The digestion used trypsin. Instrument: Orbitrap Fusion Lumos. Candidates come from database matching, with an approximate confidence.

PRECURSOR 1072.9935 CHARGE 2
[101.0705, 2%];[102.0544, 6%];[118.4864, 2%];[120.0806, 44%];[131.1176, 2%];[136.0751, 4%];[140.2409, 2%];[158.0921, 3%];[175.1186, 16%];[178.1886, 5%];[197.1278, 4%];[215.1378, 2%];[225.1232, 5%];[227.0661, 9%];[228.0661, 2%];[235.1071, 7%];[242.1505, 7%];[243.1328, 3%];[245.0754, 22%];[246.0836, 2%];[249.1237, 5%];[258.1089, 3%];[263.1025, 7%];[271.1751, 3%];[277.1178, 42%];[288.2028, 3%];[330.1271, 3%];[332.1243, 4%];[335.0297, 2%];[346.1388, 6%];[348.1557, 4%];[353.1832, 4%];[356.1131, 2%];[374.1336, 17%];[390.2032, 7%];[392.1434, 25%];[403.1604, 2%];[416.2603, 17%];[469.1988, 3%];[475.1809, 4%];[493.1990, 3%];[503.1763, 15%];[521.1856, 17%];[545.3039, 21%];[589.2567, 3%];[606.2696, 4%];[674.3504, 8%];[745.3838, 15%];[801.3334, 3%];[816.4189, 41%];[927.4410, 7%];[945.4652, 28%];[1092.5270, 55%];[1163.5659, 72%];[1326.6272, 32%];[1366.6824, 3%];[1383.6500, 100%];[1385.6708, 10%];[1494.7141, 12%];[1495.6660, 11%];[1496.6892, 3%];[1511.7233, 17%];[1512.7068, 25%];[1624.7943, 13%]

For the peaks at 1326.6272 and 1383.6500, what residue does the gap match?
Subtraction gives 57.0228, which matches the residue mass of glycine (G) (57.0215).

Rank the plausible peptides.
#1 EDFELQGYAFEAAEEQLR - very strong

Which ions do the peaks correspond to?
101.0705 = Q immonium, 102.0544 = a1, 120.0806 = F immonium, 136.0751 = Y immonium, 158.0921 = y1-NH3, 175.1186 = y1, 215.1378 = internal EL-CO, 225.1232 = internal EL-H2O, 227.0661 = b2-H2O, 235.1071 = internal YA, 242.1505 = internal LQ, 243.1328 = internal EL, 245.0754 = b2, 249.1237 = internal FE-CO, 258.1089 = internal EQ, 263.1025 = internal DF, 271.1751 = y2-NH3, 277.1178 = internal FE, 288.2028 = y2, 330.1271 = internal AEE, 348.1557 = internal AFE, 374.1336 = b3-H2O, 390.2032 = internal FEL, 392.1434 = b3, 416.2603 = y3, 503.1763 = b4-H2O, 521.1856 = b4, 545.3039 = y4, 674.3504 = y5, 745.3838 = y6, 801.3334 = b7-H2O, 816.4189 = y7, 927.4410 = y8-H2O, 945.4652 = y8, 1092.5270 = y9, 1163.5659 = y10, 1326.6272 = y11, 1383.6500 = y12, 1511.7233 = y13, 1624.7943 = y14